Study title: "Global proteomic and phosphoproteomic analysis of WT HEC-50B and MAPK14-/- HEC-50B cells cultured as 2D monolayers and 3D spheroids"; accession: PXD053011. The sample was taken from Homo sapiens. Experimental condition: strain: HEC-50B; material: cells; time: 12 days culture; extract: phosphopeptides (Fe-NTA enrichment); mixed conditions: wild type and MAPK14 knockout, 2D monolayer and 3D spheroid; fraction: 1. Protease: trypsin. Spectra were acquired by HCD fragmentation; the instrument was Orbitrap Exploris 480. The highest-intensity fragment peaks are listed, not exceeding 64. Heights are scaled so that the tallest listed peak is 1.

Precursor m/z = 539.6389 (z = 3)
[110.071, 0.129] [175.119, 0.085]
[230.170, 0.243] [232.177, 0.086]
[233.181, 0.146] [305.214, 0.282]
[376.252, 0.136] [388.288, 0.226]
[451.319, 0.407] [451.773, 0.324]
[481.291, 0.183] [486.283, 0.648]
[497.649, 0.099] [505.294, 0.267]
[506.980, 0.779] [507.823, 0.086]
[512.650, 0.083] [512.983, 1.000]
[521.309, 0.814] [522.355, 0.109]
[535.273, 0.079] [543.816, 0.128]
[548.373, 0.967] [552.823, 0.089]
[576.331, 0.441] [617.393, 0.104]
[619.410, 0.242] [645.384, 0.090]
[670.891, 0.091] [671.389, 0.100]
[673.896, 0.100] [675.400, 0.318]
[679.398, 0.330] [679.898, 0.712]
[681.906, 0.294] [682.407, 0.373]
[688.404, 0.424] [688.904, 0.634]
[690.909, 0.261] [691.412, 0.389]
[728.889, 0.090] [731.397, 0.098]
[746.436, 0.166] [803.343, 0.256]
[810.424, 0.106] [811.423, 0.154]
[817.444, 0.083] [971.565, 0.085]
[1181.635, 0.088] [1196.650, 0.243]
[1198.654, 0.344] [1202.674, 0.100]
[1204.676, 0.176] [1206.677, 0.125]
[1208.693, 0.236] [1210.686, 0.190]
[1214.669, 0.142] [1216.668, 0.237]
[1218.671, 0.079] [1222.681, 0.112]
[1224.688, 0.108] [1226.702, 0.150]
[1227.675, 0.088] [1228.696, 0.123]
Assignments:
- 451.32: y1
- 548.37: y2
- 376.25: b1
- 505.29: b2
- 576.33: b3
- 675.40: b4
- 746.44: b5
- 451.77: b6++
- 535.27: b7++
- 617.39: y3-H3PO4
- 507.82: y7-H3PO4++
- 971.57: b7-H3PO4
- 486.28: b7-H3PO4++
- 506.98: p-H3PO4+++
- 305.21: tag ion
Peptide call: (tmtpro)-AEAVARS(ph)PK(tmtpro), 0.99
Mods: a TMTpro tag on the N-terminus, phosphorylation on S7 and a TMTpro tag on K9; Precursor error: +0.3 ppm; Share of listed intensity explained: 32%; Cleavages seen: 8 of 8; Source protein: Protein O-mannosyl-transferase 2 (POMT2, Q9UKY4); Residues: 35-43; Organism: Homo sapiens; Stretches of unproven order: none